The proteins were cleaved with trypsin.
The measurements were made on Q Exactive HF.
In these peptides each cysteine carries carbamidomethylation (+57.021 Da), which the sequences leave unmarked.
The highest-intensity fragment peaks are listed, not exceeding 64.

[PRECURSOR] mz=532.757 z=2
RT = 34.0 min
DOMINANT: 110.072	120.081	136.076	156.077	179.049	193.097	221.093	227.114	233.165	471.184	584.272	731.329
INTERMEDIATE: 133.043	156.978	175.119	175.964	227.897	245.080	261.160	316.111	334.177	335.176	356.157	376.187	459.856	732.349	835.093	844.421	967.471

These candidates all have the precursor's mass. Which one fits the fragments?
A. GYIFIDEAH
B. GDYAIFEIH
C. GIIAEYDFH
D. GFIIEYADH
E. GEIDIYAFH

Option A: GYIFIDEAH.

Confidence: 99%
Matched peaks:
immonium H: 110.072
immonium F: 120.081
immonium Y: 136.076
y1: 156.077
a2: 193.097
b2: 221.093
y2: 227.114
int IF-CO: 233.165
int IF: 261.160
b3: 334.177
y3: 356.157
int FID: 376.187
y4: 471.184
y5: 584.272
y6: 731.329
y7: 844.421